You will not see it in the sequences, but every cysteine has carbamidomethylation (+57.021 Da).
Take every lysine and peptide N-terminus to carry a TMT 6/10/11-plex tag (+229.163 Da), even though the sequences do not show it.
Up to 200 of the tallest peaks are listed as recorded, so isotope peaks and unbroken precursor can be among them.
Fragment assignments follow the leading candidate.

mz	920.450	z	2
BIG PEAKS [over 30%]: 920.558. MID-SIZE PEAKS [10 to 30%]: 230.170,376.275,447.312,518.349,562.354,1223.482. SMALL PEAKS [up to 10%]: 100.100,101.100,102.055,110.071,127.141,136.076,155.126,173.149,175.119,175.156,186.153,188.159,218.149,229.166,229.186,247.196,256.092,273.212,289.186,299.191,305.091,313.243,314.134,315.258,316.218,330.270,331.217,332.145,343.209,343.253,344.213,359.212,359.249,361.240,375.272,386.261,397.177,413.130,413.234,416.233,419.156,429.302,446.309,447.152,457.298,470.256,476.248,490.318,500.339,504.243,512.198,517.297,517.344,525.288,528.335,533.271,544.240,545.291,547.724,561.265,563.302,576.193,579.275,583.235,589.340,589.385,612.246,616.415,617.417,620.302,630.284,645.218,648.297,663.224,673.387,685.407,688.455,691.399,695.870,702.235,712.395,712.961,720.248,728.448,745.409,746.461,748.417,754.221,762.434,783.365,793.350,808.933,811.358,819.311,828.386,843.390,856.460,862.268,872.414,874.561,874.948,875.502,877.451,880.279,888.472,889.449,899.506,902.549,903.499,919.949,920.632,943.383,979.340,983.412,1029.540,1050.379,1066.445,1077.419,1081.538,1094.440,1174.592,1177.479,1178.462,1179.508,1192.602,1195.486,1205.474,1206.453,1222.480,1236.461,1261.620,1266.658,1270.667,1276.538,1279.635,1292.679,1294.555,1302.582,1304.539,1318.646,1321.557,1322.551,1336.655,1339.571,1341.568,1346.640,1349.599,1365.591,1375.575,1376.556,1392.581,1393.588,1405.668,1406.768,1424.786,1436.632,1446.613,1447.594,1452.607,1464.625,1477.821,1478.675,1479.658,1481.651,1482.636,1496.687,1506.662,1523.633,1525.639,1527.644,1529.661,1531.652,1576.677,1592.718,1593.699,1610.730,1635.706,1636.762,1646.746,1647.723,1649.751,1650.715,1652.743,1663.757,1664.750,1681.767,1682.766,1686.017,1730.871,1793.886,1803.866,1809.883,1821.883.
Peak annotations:
mz,ion
102.055,immonium E
136.076,immonium Y
230.170,whole tag
305.091,internal-CGS
316.218,a1
344.213,b1
359.249,y1-NH3
376.275,y1
413.130,internal-N[-17.0265]GEE
429.302,y2-H2O
447.152,internal-YN[-17.0265]GE
447.312,y2
476.248,a2
500.339,y3-H2O
504.243,b2
518.349,y3
533.271,a3
544.240,b3-NH3
561.265,b3
617.417,y4
620.302,a4
630.284,b4-H2O
648.297,b4
728.448,y5-H2O
746.461,y5
783.365,a5
793.350,b5-H2O
811.358,b5
875.502,y6
1029.540,y8
1066.445,a8
1077.419,b8-NH3
1094.440,b8
1174.592,y9-H2O
1192.602,y9
1195.486,a9
1205.474,b9-H2O
1206.453,b9-NH3
1223.482,b9
1261.620,y10-H2O
1279.635,y10
1294.555,a10
1304.539,b10-H2O
1318.646,y11-H2O
1322.551,b10
1336.655,y11
1365.591,a11
1375.575,b11-H2O
1376.556,b11-NH3
1393.588,b11
1436.632,a12
1446.613,b12-H2O
1447.594,b12-NH3
1464.625,b12
1478.675,y12-H2O
1479.658,y12-NH3
1496.687,y12
Proposed peptides:
  NCGSYN[-17.0265]GEEVAAK, 0.70
  none of these, 0.30

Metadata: The origin of the sample is Staphylococcus aureus. Experimental condition: tmt mix: ticagrelor doses and temperatures (2D thermal proteome profiling). Proteins were cut into peptides with trypsin. Instrument = Q Exactive.